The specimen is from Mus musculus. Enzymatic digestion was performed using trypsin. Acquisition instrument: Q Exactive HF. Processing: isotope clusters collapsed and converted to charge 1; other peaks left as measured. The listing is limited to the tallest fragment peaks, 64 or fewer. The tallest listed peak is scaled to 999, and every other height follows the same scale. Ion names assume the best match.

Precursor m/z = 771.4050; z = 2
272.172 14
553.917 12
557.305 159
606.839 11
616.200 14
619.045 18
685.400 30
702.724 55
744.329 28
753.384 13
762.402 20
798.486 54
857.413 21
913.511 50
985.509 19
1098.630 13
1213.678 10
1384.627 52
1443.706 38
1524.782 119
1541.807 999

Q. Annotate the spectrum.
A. 272.172: y2 | 557.305: y5 | 685.400: y6 | 798.486: y7 | 913.511: y8 | 1098.630: y10 | 606.839: y11++ | 744.329: b7 | 857.413: b8 | 985.509: b9 | 762.402: p-H2O++ | 1541.807: p

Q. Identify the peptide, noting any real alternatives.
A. SNQNGKDLKPSTPR
Match confidence: 99%

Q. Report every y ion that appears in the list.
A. y2, y5, y6, y7, y8, y10 and y11.

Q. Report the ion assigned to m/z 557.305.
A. The m/z 557.305 peak is y5, meaning the last 5 residues (PSTPR), charge 1+.

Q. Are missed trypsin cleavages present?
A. The sequence shows 1: after K6.

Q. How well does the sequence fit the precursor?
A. Error -0.2 ppm vs. calculated m/z 771.4052.